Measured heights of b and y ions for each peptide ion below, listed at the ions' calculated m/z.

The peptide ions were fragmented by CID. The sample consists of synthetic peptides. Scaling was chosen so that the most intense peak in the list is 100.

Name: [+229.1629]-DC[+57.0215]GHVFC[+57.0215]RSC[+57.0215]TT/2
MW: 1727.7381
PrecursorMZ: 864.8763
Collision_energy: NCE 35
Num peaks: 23
345.197 58 b_1+
468.176 3 y_4+
473.226 7 b_6++
505.228 10 b_2+
553.241 5 b_7++
562.249 7 b_3+
584.255 7 y_9++
624.277 10 y_5+
631.292 29 b_8++
674.808 14 b_9++
692.781 24 y_11++
699.308 36 b_4+
754.823 66 b_10++
784.308 34 y_6+
798.377 64 b_5+
805.347 100 b_11++
931.376 37 y_7+
945.445 20 b_6+
1030.444 22 y_8+
1105.476 5 b_7+
1167.503 12 y_9+
1224.525 14 y_10+
1384.556 47 y_11+

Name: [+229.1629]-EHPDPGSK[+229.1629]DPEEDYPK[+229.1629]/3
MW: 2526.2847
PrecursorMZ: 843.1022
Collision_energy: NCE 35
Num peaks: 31
359.213 9 b_1+
376.276 9 y_1+
473.328 16 y_2+
475.232 3 b_7++
496.272 17 b_2+
553.782 1 y_7++
636.392 35 y_3+
653.861 3 b_8++
708.351 100 b_4+
711.375 88 b_9++
751.419 4 y_4+
759.901 1 b_10++
789.924 1 y_9++
824.423 9 b_11++
833.440 3 y_10++
862.426 2 b_6+
880.461 4 y_5+
888.944 2 b_12++
910.478 97 y_12++
946.457 43 b_13++
949.458 1 b_7+
967.991 2 y_13++
1016.517 18 y_14++
1027.989 3 b_14++
1076.515 1 b_15++
1085.047 5 y_15++
1106.557 64 y_7+
1221.584 2 y_8+
1421.743 1 b_9+
1665.874 1 y_10+
1819.948 1 y_12+

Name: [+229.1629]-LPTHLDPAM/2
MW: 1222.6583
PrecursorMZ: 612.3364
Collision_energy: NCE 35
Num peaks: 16
221.095 3 y_2+
318.148 38 y_3+
339.710 7 b_4++
343.254 5 b_1+
396.252 6 b_5++
433.175 13 y_4+
453.766 74 b_6++
502.292 21 b_7++
537.811 68 b_8++
541.355 6 b_3+
546.259 2 y_5+
678.414 13 b_4+
683.318 2 y_6+
791.498 28 b_5+
881.419 6 y_8+
906.525 100 b_6+

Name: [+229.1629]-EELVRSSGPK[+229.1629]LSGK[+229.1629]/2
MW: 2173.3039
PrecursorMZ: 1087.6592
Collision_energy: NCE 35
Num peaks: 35
359.213 4 b_1+
376.276 23 y_1+
433.297 7 y_2+
488.255 11 b_2+
515.790 1 b_7++
520.329 13 y_3+
572.876 4 y_7++
592.827 5 b_9++
601.339 9 b_3+
616.392 1 y_8++
633.413 12 y_4+
700.408 14 b_4+
737.959 4 y_10++
771.456 7 b_10++
787.493 7 y_11++
827.998 10 b_11++
844.035 41 y_12++
856.509 23 b_5+
871.514 12 b_12++
900.025 31 b_13++
908.556 100 y_13++
943.541 20 b_6+
990.671 24 y_5+
1030.573 35 b_7+
1144.745 22 y_7+
1231.777 11 y_8+
1318.809 21 y_9+
1474.911 3 y_10+
1541.905 3 b_10+
1573.979 3 y_11+
1654.989 4 b_11+
1687.063 2 y_12+
1742.021 2 b_12+
1799.043 8 b_13+
1816.106 2 y_13+

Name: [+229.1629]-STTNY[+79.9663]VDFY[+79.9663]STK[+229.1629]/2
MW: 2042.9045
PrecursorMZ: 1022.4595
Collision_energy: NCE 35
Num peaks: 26
317.202 9 b_1+
376.276 31 y_1+
418.250 12 b_2+
477.323 14 y_2+
519.298 10 b_3+
564.355 25 y_3+
584.778 1 y_7++
633.341 12 b_4+
763.314 2 y_9++
807.385 23 y_4+
813.838 1 y_10++
864.362 2 y_11++
876.370 20 b_5+
954.453 100 y_5+
975.439 39 b_6+
1069.480 45 y_6+
1090.466 74 b_7+
1168.549 22 y_7+
1237.534 12 b_8+
1411.578 10 y_8+
1480.564 17 b_9+
1525.621 9 y_9+
1567.596 2 b_10+
1626.669 8 y_10+
1668.643 5 b_11+
1727.717 5 y_11+

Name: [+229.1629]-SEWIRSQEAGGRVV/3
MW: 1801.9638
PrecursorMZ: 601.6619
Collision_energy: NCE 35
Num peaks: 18
317.202 3 b_1+
446.245 20 b_2+
451.258 20 b_5++
487.299 13 y_5+
494.774 10 b_6++
529.789 100 y_10++
558.336 50 y_6+
586.331 33 y_11++
623.325 37 b_8++
632.324 27 b_3+
658.843 20 b_9++
679.370 53 y_12++
687.378 27 y_7+
715.865 17 b_11++
743.892 10 y_13++
745.408 20 b_4+
815.437 20 y_8+
902.469 17 y_9+

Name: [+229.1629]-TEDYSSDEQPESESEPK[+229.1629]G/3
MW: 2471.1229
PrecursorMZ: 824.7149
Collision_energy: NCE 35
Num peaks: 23
433.297 2 y_2+
460.260 1 b_2+
481.753 1 y_7++
530.350 100 y_3+
575.287 2 b_3+
594.801 33 y_9++
659.393 21 y_4+
723.352 1 y_11++
738.351 6 b_4+
746.425 19 y_5+
780.865 5 y_12++
875.467 3 y_6+
912.415 4 b_6+
949.429 1 y_15++
962.499 24 y_7+
1027.442 3 b_7+
1091.542 1 y_8+
1156.484 8 b_8+
1188.595 7 y_9+
1284.543 49 b_9+
1316.653 4 y_10+
1510.638 4 b_11+
1597.670 1 b_12+

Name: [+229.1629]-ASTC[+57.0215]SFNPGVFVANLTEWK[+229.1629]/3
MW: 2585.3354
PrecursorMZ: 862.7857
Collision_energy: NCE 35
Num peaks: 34
301.207 3 b_1+
376.276 80 y_1+
453.268 5 y_5++
489.287 8 b_3+
545.808 5 y_7++
562.355 100 y_2+
595.343 5 y_8++
649.318 10 b_4+
668.877 5 y_9++
691.398 38 y_3+
718.411 10 y_10++
736.350 5 b_5+
746.922 8 y_11++
792.445 73 y_4+
795.448 12 y_12++
852.470 8 y_13++
883.418 23 b_6+
905.529 18 y_5+
926.004 5 y_14++
997.461 58 b_7+
1019.572 33 y_6+
1049.535 10 y_16++
1090.609 20 y_7+
1094.514 3 b_8+
1100.059 3 y_17++
1143.575 12 y_18++
1151.535 10 b_9+
1189.678 5 y_8+
1250.604 33 b_10+
1336.746 8 y_9+
1397.672 8 b_11+
1435.815 3 y_10+
1496.740 8 b_12+
1567.778 15 b_13+

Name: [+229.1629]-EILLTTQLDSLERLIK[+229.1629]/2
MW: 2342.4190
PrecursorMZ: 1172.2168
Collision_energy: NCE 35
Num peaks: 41
359.213 5 b_1+
376.276 15 y_1+
472.297 14 b_2+
489.360 4 y_2+
585.381 25 b_3+
601.869 3 y_8++
602.444 5 y_3+
658.411 2 y_9++
698.465 15 b_4+
722.440 3 y_10++
758.545 17 y_4+
772.964 1 y_11++
799.513 14 b_5+
823.488 5 y_12++
871.498 10 b_13++
880.030 5 y_13++
887.588 15 y_5+
900.560 9 b_6+
928.041 14 b_14++
936.572 6 y_14++
984.583 10 b_15++
993.114 15 y_15++
1000.672 11 y_6+
1028.619 25 b_7+
1087.704 100 y_7+
1141.703 39 b_8+
1202.731 13 y_8+
1256.730 68 b_9+
1315.815 10 y_9+
1343.762 2 b_10+
1443.873 8 y_10+
1456.846 1 b_11+
1544.921 14 y_11+
1585.889 11 b_12+
1645.969 25 y_12+
1741.990 7 b_13+
1759.053 16 y_13+
1855.074 7 b_14+
1872.137 13 y_14+
1968.158 24 b_15+
1985.221 5 y_15+

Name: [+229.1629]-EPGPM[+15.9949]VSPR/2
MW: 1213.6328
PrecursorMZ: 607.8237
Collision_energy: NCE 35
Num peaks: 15
175.119 1 y_1+
272.172 4 y_2+
303.157 4 y_5++
351.684 1 y_6++
359.213 100 b_1+
428.721 13 y_8++
456.266 2 b_2+
458.272 5 y_4+
513.287 7 b_3+
610.340 1 b_4+
702.360 2 y_6+
757.375 5 b_5+
759.382 3 y_7+
856.435 98 y_8+
943.476 12 b_7+